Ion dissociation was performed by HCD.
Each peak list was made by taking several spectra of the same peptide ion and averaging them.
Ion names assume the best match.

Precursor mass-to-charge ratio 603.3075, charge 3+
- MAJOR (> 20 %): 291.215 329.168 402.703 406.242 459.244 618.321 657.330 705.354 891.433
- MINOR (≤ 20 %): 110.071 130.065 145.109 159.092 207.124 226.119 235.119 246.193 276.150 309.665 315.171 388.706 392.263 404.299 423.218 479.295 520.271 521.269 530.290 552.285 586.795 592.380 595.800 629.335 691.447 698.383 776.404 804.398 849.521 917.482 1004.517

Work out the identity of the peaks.
y1: 291.215
y2: 406.242
y3: 521.269
y4: 618.321
y4(2+): 309.665
y5: 705.354
y6: 891.433
y7: 1004.517
b1: 276.150
b2: 423.218
b3: 520.271
b4: 657.330
b4(2+): 329.168
b5: 804.398
b5(2+): 402.703
b6: 917.482
b6(2+): 459.244
b7(2+): 552.285
b8(2+): 595.800
b8-18(2+): 586.795
a4: 629.335
a5: 776.404
internal-PH-28: 207.124
internal-PH: 235.119
immonium H: 110.071
immonium W: 159.092
tag ion: 145.109

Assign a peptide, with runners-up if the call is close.
[+144.1021]-MFPHFLWSPDDK[+144.1021]
Assignment confidence: secure